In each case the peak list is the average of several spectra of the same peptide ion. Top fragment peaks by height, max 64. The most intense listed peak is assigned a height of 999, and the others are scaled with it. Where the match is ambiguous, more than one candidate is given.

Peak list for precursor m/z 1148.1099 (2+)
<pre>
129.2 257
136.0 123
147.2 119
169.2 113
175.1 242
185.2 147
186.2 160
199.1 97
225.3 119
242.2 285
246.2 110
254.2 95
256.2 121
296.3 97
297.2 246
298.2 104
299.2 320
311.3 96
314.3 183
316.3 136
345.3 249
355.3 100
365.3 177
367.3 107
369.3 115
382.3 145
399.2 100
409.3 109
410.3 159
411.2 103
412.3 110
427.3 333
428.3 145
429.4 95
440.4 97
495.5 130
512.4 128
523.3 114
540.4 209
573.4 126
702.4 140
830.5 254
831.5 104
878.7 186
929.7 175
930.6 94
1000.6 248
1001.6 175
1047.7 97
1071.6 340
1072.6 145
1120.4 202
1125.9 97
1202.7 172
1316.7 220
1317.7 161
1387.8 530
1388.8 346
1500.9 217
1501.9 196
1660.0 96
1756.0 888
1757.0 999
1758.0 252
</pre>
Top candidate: LQGQLPSAIANMAAVQELDVAR
Probability correct: 99%
Modified residues: none; Elemental formula: C98H167N29O32S; Theoretical neutral mass: 2294.2053 Da; Share of listed intensity explained: 66%; Order taken from the database: L1-Q2, P6-A8, L18-D19
Annotated peaks: y17+i at 1757.0, y17 at 1756.0, y13 at 1387.8, y13+i at 1388.8, y10 at 1071.6, b4 at 427.3, b3 at 299.2, b2 at 242.2, y7 at 830.5, y3 at 345.3, y9 at 1000.6, y1 at 175.1, y12 at 1316.7, y14 at 1500.9, b5 at 540.4, y14+i at 1501.9, y17^2 at 878.7, y8 at 929.7, y9+i at 1001.6, y11 at 1202.7, y12+i at 1317.7, b4-NH3 at 410.3, y10+i at 1072.6, y6 at 702.4, a5 at 512.4, y5 at 573.4, b2-NH3 at 225.3, b5-NH3 at 523.3, y2 at 246.2, b4-H2O at 409.3, y7+i at 831.5, a4 at 399.2, y8+i at 930.6

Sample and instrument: Source organism: Zea mays. Which fragmentation method? HCD. Expect fragment mass errors of up to 0.5 m/z.